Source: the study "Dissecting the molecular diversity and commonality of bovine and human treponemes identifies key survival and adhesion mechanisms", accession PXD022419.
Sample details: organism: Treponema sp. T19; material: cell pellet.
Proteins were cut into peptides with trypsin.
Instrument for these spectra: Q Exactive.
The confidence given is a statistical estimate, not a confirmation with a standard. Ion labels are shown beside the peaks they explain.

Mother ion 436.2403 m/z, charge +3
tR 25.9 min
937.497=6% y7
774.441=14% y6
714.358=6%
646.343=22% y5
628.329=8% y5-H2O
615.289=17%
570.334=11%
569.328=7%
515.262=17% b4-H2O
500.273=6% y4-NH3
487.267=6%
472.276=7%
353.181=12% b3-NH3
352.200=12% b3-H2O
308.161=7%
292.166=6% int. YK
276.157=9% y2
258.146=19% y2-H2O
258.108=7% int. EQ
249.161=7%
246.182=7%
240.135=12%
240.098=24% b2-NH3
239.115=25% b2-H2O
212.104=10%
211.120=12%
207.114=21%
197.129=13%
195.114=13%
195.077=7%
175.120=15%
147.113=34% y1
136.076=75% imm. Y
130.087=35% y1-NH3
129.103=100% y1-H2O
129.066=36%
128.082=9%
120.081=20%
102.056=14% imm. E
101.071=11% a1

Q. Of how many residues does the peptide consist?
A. Peptide length = 10 residues.

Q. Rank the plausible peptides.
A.
1) QQLYKEQLEK, high, 99%

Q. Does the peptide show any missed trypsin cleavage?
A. Missed after K5; count 1.

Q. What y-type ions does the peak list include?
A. y1, y2, y5, y6 and y7.